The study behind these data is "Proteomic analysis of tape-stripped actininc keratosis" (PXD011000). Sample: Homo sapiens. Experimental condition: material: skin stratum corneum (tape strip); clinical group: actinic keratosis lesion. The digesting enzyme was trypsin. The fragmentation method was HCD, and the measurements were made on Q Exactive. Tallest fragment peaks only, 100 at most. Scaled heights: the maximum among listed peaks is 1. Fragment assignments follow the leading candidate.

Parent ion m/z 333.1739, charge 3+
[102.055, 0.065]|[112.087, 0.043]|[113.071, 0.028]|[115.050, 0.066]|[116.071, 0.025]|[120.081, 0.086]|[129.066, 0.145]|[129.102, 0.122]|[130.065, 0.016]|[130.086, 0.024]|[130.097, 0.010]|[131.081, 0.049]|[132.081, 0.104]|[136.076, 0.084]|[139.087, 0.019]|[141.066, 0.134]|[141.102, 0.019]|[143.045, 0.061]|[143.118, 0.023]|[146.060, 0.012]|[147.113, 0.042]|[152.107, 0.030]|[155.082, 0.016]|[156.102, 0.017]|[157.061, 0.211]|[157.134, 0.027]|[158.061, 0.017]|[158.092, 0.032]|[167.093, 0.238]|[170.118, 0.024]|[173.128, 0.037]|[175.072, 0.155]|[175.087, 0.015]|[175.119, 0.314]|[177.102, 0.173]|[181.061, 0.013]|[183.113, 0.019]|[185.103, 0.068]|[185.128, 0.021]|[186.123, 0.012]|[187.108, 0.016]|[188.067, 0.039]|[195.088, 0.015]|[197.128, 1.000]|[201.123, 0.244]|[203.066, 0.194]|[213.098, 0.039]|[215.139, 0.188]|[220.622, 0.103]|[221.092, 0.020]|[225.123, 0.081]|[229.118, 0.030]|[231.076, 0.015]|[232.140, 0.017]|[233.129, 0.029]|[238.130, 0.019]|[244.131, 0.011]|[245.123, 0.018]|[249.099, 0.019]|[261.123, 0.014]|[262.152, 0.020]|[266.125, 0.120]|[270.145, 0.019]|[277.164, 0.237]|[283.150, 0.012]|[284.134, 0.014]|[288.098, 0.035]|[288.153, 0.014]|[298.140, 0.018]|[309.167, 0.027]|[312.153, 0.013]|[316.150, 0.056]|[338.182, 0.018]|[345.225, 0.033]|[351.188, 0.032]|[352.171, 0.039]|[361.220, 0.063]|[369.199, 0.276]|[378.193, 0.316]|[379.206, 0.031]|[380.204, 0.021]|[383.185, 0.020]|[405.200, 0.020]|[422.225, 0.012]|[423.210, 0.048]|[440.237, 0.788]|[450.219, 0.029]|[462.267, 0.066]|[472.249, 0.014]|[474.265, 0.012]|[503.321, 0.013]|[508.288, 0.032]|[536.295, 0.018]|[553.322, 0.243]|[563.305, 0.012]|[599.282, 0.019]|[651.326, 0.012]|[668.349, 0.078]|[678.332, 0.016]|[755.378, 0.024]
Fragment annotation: y1 at 175.119 | y2 at 369.199 | y2^2 at 185.103 | y3 at 440.237 | y3^2 at 220.622 | y4 at 553.322 | y4^2 at 277.164 | y5 at 668.349 | y6 at 755.378 | y6^2 at 378.193 | y1-NH3 at 158.092 | y2-H2O at 351.188 | y2-NH3 at 352.171 | y3-H2O at 422.225 | y3-NH3 at 423.210 | y4-NH3 at 536.295 | y5-NH3 at 651.326 | b2-H2O at 225.123 | b3-H2O at 312.153 | a1 at 102.055 | a2 at 215.139 | int. LSD-H2O at 298.140 | int. LSD at 316.150 | int. IAH(+57.02) at 379.206 | R-NH3 immonium at 112.087
Top candidate: ELSDIAH(+57.02)R
Certainty: 75%
Other contenders: none
Observed mass: 996.500 Da